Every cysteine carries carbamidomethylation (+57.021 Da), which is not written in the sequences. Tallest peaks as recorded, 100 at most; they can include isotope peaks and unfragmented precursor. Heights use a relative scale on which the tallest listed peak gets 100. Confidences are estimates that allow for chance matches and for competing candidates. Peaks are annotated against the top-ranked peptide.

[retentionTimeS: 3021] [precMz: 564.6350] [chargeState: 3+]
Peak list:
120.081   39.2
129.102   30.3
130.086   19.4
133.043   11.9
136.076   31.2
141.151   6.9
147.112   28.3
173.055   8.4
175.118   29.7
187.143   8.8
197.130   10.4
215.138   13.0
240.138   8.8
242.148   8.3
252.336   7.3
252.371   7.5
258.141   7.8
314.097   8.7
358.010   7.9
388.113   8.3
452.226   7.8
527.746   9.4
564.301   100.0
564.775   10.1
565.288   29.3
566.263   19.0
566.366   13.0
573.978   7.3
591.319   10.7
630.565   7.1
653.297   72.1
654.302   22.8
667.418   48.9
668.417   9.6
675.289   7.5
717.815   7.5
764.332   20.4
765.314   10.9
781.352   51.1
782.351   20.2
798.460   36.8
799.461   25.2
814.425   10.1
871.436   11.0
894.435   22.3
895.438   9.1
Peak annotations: 175.118 = y1 | 452.226 = y3 | 566.263 = y4 | 653.297 = y5 | 781.352 = y6 | 894.435 = y7 | 566.366 = b5 | 667.418 = b6 | 798.460 = b7 | 764.332 = y6-NH3 | 242.148 = internal-IQ | 136.076 = immonium Y | 654.302 = y5 13C | 668.417 = b6 13C | 782.351 = y6 13C | 799.461 = b7 13C | 895.438 = y7 13C
Possible peptides:
1) KPLLNTMIQSNYNR, secure
Modified residues: none; Formula: C73H122N22O22S; Mass error: +0.4 ppm; Intensity explained: 50%; Backbone bonds with an ion: 8 of 13; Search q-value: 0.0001; Protein match: Transcobalamin-1 (TCN1, P20061); Species: Homo sapiens; Measured neutral mass: 1690.883 Da; Peptide ends: one end was not made by the enzyme

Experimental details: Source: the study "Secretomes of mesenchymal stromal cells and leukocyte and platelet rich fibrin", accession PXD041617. organism=Homo sapiens. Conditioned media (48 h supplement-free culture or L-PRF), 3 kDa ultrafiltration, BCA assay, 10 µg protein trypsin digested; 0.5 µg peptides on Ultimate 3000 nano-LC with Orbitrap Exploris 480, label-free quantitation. Sample details: material: L-PRF conditioned medium; extract: conditioned medium, 3 kDa ultrafiltration. Cleaved with trypsin. The experiment used HCD for fragmentation.